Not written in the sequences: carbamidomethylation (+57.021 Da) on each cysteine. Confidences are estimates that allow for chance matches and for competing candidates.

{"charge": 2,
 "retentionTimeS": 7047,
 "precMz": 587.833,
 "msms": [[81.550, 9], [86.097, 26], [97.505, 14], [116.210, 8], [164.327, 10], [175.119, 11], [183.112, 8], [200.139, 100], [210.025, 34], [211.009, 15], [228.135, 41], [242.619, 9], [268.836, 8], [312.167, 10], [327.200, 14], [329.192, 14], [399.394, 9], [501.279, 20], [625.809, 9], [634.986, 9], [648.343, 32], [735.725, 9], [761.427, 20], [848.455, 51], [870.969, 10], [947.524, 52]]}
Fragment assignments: 175.12 (y1 +R); 329.19 (y3 +PG); 501.28 (y5 +AT); 648.34 (y6 +F); 761.43 (y7 +L); 848.46 (y8 +S); 947.52 (y9 +V); 228.14 (b2 +NI); 327.20 (b3 +V); 312.17 (y3-NH3); 200.14 (a2); 86.10 (Imm-L/I)
Putative peptide: NIVSLFATPGR (high)
Calculated mass: 1173.6506 Da
Share of listed intensity explained: 71%
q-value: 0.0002
Measured neutral mass: 1173.651 Da
Residues whose order the peaks leave open: N1-I2, A7-T8, P9-G10

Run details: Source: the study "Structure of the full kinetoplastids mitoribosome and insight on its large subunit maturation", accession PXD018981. The study covers Leishmania tarentolae and Trypanosoma cruzi cruzi. Cleaved with trypsin. Spectrometer: Q Exactive.